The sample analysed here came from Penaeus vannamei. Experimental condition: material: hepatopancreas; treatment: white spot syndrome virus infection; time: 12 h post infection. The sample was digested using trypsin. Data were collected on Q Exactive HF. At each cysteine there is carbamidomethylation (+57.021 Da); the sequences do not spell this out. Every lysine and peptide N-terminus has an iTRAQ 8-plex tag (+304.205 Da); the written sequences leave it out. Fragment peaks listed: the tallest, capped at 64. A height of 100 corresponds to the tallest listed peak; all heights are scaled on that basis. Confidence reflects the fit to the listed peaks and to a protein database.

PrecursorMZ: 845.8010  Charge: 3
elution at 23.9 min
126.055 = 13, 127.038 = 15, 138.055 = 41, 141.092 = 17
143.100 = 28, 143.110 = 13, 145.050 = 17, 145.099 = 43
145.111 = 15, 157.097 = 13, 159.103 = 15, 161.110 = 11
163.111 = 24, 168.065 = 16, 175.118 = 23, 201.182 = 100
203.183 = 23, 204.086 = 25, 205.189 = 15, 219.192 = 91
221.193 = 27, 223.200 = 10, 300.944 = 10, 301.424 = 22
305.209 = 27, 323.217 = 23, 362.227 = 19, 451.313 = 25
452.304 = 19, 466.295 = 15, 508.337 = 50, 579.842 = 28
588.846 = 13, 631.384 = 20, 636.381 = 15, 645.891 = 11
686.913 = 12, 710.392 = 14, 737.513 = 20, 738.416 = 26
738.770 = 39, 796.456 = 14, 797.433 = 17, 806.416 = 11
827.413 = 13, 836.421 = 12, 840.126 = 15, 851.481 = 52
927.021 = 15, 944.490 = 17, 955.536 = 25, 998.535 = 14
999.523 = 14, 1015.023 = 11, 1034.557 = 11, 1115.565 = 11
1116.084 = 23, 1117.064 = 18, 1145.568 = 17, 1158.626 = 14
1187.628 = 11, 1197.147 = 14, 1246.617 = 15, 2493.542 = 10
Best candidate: KGHTGSITGGSFSSDGK, probability 99%
Formula: C88[13C]21H179N30[15N]3O35
Calculated mass: 2534.3857 Da
Share of listed intensity explained: 23%
Bonds covered: 10 of 16
Taxon: Penaeus vannamei
Specificity: one end was not made by the enzyme
Assigned peaks: whole tag (305.209), y1 (451.313), b3^2 (466.295), y2 (508.337), b6-H2O^2 (579.842), b6^2 (588.846), b7-H2O^2 (636.381), b8-H2O^2 (686.913), y4 (710.392), b1 (737.513), b11^2 (796.456), y5 (797.433), precursor-NH3^3 (840.126), y6 (944.490), y9 (1145.568), y10 (1246.617)